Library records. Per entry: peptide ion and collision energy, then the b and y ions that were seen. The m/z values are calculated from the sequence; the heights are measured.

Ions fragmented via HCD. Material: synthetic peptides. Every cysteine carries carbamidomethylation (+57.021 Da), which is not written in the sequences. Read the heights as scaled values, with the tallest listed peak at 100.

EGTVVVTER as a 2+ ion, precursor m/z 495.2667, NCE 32
175.12 13 y(1)+
187.07 5 b(2)+
288.12 9 b(3)+
304.16 3 y(2)+
387.19 3 b(4)+
405.21 31 y(3)+
486.26 4 b(5)+
504.28 86 y(4)+
603.35 100 y(5)+
702.41 24 y(6)+
803.46 7 y(7)+
860.48 5 y(8)+

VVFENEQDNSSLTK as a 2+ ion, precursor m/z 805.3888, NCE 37
147.11 19 y(1)+
199.14 100 b(2)+
248.16 46 y(2)+
346.21 11 b(3)+
361.24 17 y(3)+
448.28 34 y(4)+
475.26 4 b(4)+
535.31 32 y(5)+
649.35 40 y(6)+
718.34 2 b(6)+
764.38 44 y(7)+
892.44 24 y(8)+
1021.48 21 y(9)+
1135.52 36 y(10)+
1264.57 14 y(11)+
1411.63 16 y(12)+

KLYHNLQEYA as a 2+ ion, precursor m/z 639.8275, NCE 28
242.19 3 b(2)+
253.12 48 y(2)+
328.68 2 b(5)++
382.16 6 y(3)+
385.22 7 b(6)++
405.25 7 b(3)+
449.25 31 b(7)++
510.22 3 y(4)+
513.77 100 b(8)++
542.31 13 b(4)+
595.30 44 b(9)++
623.30 3 y(5)+
769.44 18 b(6)+
874.41 7 y(7)+
897.49 25 b(7)+
1026.54 51 b(8)+
1037.47 3 y(8)+
1150.55 3 y(9)+
1189.60 2 b(9)+

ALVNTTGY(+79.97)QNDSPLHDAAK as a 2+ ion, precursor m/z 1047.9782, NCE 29
185.13 88 b(2)+
284.20 21 b(3)+
289.19 24 y(3)+
398.24 14 b(4)+
404.21 74 y(4)+
499.29 19 b(5)+
541.27 49 y(5)+
600.34 13 b(6)+
751.41 87 y(7)+
798.84 21 y(14)++
838.44 100 y(8)+
849.36 14 y(15)++
906.38 67 y(16)++
953.47 18 y(9)+
955.92 55 y(17)++
1067.51 49 y(10)+
1195.57 21 y(11)+
1495.62 91 y(13)+
1596.67 51 y(14)+

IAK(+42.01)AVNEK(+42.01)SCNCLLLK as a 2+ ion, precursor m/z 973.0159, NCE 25
147.11 13 y(1)+
185.13 2 b(2)+
260.20 27 y(2)+
355.23 76 b(3)+
373.28 20 y(3)+
426.27 49 b(4)+
486.36 7 y(4)+
525.34 38 b(5)+
639.38 9 b(6)+
646.40 6 y(5)+
710.85 4 y(11)++
730.34 8 b(12)++
760.44 11 y(6)+
768.43 21 b(7)+
786.88 6 b(13)++
795.90 4 y(13)++
843.42 5 b(14)++
880.96 49 y(14)++
899.96 2 b(15)++
916.47 9 y(15)++
920.47 23 y(7)+
938.53 14 b(8)+
1007.50 67 y(8)+
1025.56 4 b(9)+
1177.61 47 y(9)+
1299.64 2 b(11)+
1306.65 30 y(10)+
1420.69 100 y(11)+
1459.67 4 b(12)+
1519.76 43 y(12)+
1572.75 5 b(13)+
1590.80 39 y(13)+
1685.83 5 b(14)+

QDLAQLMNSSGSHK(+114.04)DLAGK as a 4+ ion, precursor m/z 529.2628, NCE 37
147.11 57 y(1)+
204.13 100 y(2)+
244.09 36 b(2)+
275.17 48 y(3)+
357.18 63 b(3)+
388.26 25 y(4)+
428.21 59 b(4)+
441.74 14 y(7)++
485.26 16 y(8)++
503.28 16 y(5)+
513.77 21 y(9)++
556.27 47 b(5)+
557.29 49 y(10)++
600.80 41 y(11)++
624.32 8 y(17)+++
657.82 35 y(12)++
669.36 20 b(6)+
723.34 15 y(13)++
745.42 30 y(6)+
882.48 18 y(7)+
1026.53 14 y(9)+
1113.56 16 y(10)+

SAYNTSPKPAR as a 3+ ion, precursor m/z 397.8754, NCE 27
159.08 19 b(2)+
175.12 3 y(1)+
284.68 5 y(5)++
328.20 7 y(6)++
343.21 10 y(3)+
378.72 11 y(7)++
435.74 31 y(8)++
471.30 2 y(4)+
517.27 100 y(9)++
552.79 16 y(10)++
568.36 27 y(5)+
655.39 11 y(6)+
756.44 10 y(7)+
870.48 3 y(8)+

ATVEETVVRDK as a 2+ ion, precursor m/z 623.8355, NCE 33
147.11 5 y(1)+
173.09 25 b(2)+
262.14 4 y(2)+
272.16 4 b(3)+
359.22 2 y(6)++
401.20 9 b(4)+
418.24 16 y(3)+
423.74 4 y(7)++
488.26 14 y(8)++
517.31 25 y(4)+
530.25 2 b(5)+
537.79 25 y(9)++
588.32 12 y(10)++
616.38 24 y(5)+
631.29 1 b(6)+
717.43 60 y(6)+
829.43 8 b(8)+
846.47 72 y(7)+
975.51 100 y(8)+
985.53 3 b(9)+
1074.58 32 y(9)+
1100.56 4 b(10)+
1175.63 2 y(10)+